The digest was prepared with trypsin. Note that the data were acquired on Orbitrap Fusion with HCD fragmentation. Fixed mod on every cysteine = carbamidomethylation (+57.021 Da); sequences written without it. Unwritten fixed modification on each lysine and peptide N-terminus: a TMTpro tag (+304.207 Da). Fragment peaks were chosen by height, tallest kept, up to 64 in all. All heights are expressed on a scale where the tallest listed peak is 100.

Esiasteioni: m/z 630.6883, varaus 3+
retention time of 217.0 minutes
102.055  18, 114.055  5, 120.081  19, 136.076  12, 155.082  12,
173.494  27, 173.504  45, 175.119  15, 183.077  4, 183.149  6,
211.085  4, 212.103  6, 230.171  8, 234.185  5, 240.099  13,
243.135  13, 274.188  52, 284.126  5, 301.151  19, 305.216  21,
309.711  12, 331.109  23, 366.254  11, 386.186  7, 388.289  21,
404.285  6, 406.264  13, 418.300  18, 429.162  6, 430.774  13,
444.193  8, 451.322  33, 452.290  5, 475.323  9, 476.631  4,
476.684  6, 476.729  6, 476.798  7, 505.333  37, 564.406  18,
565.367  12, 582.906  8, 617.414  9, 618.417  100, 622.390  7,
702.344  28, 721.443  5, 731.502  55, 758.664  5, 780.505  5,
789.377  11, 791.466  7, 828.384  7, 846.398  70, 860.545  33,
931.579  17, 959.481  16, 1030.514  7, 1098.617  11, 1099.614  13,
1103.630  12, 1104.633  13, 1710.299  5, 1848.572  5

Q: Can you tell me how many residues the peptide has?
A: Residues: 15.

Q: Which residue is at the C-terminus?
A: R, that is, arginine.

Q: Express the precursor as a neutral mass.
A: The neutral mass is 1889.043 Da, from (m/z − 1.00728) × 3.

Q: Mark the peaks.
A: y1+ +R = 175.119, y2+ +V = 274.188, y6+ = 702.344, y7+ +S = 789.377, y8+ +G = 846.398, y9+ +L = 959.481, y10+ +A = 1030.514, b1+ +T = 406.264, b2+ +V = 505.333, b3+ +L = 618.417, b4+ +L = 731.502, b5+ +E = 860.545, b6+ +A = 931.579, y7-H2O++ = 386.186, y8-H2O+ = 828.384, internal LE = 243.135, internal PSED = 429.162, imm(E) = 102.055, cleaved tag = 305.216

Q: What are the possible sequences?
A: TVLLEALGSPSEDVR [99%]

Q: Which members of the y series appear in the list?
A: y1, y2, y6, y7, y8, y9 and y10.